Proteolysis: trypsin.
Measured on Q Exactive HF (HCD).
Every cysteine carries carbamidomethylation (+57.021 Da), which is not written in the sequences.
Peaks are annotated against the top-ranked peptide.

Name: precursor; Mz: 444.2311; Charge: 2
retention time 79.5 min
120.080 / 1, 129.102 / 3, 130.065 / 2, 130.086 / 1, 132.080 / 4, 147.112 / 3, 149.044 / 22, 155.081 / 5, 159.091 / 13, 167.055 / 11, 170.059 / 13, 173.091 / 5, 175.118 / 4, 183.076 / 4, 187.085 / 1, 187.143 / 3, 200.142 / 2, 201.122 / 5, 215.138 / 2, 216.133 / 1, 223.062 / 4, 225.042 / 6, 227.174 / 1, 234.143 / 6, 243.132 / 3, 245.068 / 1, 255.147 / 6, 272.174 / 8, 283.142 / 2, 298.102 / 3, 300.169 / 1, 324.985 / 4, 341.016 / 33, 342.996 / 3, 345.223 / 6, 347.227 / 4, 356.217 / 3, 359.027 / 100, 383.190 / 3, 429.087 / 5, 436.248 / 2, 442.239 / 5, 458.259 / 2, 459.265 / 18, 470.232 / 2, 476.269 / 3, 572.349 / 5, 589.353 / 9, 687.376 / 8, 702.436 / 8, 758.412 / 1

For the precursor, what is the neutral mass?
That works out to 886.448 Da: (m/z − 1.00728) × 2.

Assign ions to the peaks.
175.118: y1
345.223: y3
459.265: y4
572.349: y5
687.376: y6
758.412: y7
442.239: y4-NH3
183.076: b2-H2O
298.102: b3-H2O
173.091: a2

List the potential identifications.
{"EADINGLR": "fairly high, 95%"}

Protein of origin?
Keratin, type I cytoskeletal 24 (Krt24, A1L317), residues 244 to 251 (shared; other genes: 14).